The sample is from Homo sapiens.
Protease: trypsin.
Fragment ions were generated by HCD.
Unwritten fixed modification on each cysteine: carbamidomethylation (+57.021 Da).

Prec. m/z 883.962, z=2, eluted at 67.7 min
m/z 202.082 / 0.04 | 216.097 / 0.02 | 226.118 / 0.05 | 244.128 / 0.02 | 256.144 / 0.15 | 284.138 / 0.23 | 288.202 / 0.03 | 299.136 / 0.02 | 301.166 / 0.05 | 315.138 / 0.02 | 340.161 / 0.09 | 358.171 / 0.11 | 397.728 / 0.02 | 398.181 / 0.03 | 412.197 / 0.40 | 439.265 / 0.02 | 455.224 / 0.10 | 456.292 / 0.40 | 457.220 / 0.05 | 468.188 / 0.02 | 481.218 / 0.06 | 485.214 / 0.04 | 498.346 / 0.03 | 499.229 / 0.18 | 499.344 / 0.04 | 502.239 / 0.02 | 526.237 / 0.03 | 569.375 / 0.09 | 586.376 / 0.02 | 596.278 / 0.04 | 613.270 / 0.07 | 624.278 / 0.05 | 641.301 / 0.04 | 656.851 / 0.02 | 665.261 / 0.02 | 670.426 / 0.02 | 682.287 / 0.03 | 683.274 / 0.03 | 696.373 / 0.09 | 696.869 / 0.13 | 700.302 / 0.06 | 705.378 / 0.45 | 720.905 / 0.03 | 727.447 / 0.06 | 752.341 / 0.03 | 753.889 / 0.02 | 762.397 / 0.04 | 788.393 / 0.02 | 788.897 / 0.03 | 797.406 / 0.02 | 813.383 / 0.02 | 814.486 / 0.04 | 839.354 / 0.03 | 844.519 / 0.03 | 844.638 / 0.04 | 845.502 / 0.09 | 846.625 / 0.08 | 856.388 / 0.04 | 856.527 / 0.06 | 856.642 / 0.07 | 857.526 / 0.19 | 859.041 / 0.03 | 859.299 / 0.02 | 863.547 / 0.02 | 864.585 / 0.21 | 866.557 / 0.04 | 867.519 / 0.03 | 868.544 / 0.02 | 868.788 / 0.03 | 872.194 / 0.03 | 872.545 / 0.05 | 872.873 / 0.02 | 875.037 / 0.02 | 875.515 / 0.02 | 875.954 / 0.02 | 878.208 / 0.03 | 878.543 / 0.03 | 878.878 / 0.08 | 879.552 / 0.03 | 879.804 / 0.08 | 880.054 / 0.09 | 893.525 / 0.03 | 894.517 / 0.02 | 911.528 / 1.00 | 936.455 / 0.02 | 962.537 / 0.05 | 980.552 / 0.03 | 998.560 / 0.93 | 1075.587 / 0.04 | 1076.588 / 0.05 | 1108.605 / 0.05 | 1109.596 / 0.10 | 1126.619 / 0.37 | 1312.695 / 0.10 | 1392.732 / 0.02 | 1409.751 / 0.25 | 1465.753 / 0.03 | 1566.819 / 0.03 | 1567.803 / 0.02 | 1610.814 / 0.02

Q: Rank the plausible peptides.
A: (+43.01)-ISNPWQSPSGTLPALR
Posterior probability: 0.99

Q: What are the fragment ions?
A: 911.528 is y9, 998.560 is y10, 705.378 is y13^2, 456.292 is y4, 412.197 is int(PWQ), 1126.619 is y11, 1409.751 is y13, 284.138 is int(PW), 499.229 is int(PWQS), 256.144 is int(PW-CO), 696.869 is y13-NH3^2, 358.171 is b3, 1312.695 is y12, 455.224 is b4, 1109.596 is y11-NH3, 340.161 is b3-H2O, 569.375 is y5, 696.373 is y13-H2O^2, 727.447 is y7, 1108.605 is y11-H2O, 226.118 is b2-H2O, 624.278 is b5-NH3, 856.388 is b7, 202.082 is int(SN), 485.214 is int(SNPW), 596.278 is int(PWQSP), 641.301 is b5, 762.397 is y14^2, 980.552 is y10-H2O, 288.202 is y2, 526.237 is int(NPWQ), 893.525 is y9-H2O, 398.181 is int(NPW), 752.341 is b6-NH3, 797.406 is y15-NH3^2, 670.426 is y6, 244.128 is b2, 299.136 is int(SNP), 753.889 is y14-NH3^2, 216.097 is int(QS), 1610.814 is y15, 439.265 is y4-NH3, 656.851 is y12^2, 1392.732 is y13-NH3

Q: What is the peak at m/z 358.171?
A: It is b3 at m/z 358.171: the first 3 residues (ISN), charge 1+.